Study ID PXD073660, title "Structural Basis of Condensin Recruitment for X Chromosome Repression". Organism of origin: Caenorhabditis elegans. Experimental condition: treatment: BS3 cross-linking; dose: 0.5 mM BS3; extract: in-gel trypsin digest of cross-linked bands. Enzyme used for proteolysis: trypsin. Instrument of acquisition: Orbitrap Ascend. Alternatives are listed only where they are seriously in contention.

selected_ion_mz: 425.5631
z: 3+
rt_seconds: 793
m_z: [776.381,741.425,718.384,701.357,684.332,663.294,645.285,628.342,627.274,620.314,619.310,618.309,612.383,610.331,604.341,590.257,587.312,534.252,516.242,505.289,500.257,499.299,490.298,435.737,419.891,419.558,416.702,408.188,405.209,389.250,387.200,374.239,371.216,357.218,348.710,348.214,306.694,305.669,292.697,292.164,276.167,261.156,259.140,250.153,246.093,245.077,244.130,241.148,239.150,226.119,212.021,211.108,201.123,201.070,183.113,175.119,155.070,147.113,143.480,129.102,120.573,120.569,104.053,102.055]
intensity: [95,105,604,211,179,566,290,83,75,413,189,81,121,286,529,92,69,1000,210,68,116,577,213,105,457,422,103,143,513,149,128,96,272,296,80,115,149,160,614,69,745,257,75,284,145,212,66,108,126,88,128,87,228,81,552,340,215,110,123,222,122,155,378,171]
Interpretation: VRKDLEEETR
Reliability: almost certain, 99%
Modifications: none
Formula: C52H91N17O20
Monoisotopic mass: 1273.6626 Da
Precursor error: +3.8 ppm
Cleavages seen: 6 of 9
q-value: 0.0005
From protein: Condensin complex subunit capg-1 (capg-1, G5EFJ4)
Location: 665-674
Organism: Caenorhabditis elegans
Observed mass: 1273.667 Da
Fragment assignments: imm(E) = 102.06 | y1 = 175.12 | b2-NH3 = 239.15 | b4-H2O²⁺ = 241.15 | int. KD = 244.13 | b4²⁺ = 250.15 | y2-NH3 = 259.14 | y2 = 276.17 | b5²⁺ = 306.69 | b6²⁺ = 371.22 | y3-H2O = 387.20 | y3 = 405.21 | parent-H2O³⁺ = 419.56 | parent-H2O³⁺ 13C = 419.89 | b7²⁺ = 435.74 | b4 = 499.30 | b8²⁺ = 500.26 | y4-H2O = 516.24 | y4 = 534.25 | b5 = 612.38 | y5-H2O = 645.29 | y5 = 663.29 | b6 = 741.43 | y6 = 776.38